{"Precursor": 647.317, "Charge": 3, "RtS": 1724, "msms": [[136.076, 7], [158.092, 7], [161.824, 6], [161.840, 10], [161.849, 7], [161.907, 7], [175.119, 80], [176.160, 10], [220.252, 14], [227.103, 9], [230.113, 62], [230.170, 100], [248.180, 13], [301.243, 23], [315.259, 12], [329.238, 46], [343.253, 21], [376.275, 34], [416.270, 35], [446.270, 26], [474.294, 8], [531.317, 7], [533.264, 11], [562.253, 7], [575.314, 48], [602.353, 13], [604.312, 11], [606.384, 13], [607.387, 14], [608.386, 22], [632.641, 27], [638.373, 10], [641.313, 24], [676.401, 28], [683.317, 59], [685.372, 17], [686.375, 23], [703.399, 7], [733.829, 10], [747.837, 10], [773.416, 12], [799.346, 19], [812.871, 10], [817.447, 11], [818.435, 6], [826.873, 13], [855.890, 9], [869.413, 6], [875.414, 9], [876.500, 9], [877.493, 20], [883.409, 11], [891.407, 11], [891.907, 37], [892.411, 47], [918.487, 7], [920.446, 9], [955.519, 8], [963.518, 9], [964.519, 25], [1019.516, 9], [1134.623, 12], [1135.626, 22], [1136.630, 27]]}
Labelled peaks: y1 = 175.12; y4 = 446.27; y5 = 575.31; y8 = 875.41; y10^2 = 562.25; y14^2 = 733.83; y15^2 = 799.35; b1 = 343.25; b2 = 474.29; b3 = 531.32; b4 = 602.35; b5 = 703.40; b6 = 817.45; y1-NH3 = 158.09; a1 = 315.26; precursor-H2O^3 = 641.31; int GAT = 230.11; whole tag = 230.17
Proposed peptide: (tmt)-LMGATNPENADEGTIR + a sodium ion in place of a proton (+21.982 Da) (site open)
Probability: 0.90
Runners-up: none in contention
Observed mass: 1938.929 Da

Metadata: The sample was prepared from Oceanidesulfovibrio marinus. Recorded for this sample: run type: fraction series; strain: CS1; material: cells. Digestion was done with trypsin. The peptide ions were fragmented by HCD; the mass spectrometer was Q Exactive Plus.